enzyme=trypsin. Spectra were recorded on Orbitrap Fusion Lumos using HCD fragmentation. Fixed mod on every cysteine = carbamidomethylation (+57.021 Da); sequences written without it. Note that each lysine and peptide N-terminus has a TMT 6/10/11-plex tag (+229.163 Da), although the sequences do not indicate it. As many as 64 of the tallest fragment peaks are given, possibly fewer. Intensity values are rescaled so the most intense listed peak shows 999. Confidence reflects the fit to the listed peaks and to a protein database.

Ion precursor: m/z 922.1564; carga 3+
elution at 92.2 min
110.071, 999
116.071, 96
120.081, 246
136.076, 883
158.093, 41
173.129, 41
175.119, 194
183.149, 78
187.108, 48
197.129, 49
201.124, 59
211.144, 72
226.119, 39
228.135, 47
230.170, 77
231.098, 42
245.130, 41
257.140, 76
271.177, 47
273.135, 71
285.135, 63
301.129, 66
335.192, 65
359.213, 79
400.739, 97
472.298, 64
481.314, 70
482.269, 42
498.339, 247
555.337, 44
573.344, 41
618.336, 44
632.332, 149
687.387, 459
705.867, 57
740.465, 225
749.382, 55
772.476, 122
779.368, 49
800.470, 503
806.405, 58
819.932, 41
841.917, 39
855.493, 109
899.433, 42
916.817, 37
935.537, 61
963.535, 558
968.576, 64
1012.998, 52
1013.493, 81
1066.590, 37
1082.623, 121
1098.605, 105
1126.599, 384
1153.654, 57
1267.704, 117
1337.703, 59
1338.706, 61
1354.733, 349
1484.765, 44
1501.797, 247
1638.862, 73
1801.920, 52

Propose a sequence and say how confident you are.
1) ELTNLYYHFSNANLDLEPLLR - 99%

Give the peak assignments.
immonium H at 110.071; immonium F at 120.081; immonium Y at 136.076; y1-NH3+ at 158.093; y1+ at 175.119; int. PL-CO at 183.149; int. PL at 211.144; int. NL at 228.135; tag ion at 230.170; int. HF-CO at 257.140; y2-NH3+ at 271.177; int. YH-CO at 273.135; int. HF at 285.135; int. YH at 301.129; b1+ at 359.213; b2+ at 472.298; y4-NH3+ at 481.314; y4+ at 498.339; b3-H2O+ at 555.337; b3+ at 573.344; b8++ at 632.332; b4+ at 687.387; b9++ at 705.867; y6+ at 740.465; b10++ at 749.382; a5+ at 772.476; b5+ at 800.470; b11++ at 806.405; y14++ at 819.932; b12++ at 841.917; y7+ at 855.493; a6+ at 935.537; b6+ at 963.535; y8+ at 968.576; b15++ at 1012.998; b15++ isotope at 1013.493; y9+ at 1082.623; a7+ at 1098.605; b7+ at 1126.599; y10+ at 1153.654; y11+ at 1267.704; y12-NH3+ at 1337.703; y12-NH3+ isotope at 1338.706; y12+ at 1354.733; y13-NH3+ at 1484.765; y13+ at 1501.797; y14+ at 1638.862; y15+ at 1801.920

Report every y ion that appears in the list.
y1, y4, y6, y7, y8, y9, y10, y11, y12, y13, y14 and y15.

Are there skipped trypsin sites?
No.

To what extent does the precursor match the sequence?
The calculated m/z equals 922.1551; accordingly, the error equals +1.4 ppm.

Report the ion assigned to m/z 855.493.
At m/z 855.493: y7+, corresponding to the last 7 residues (DLEPLLR), charge 1+.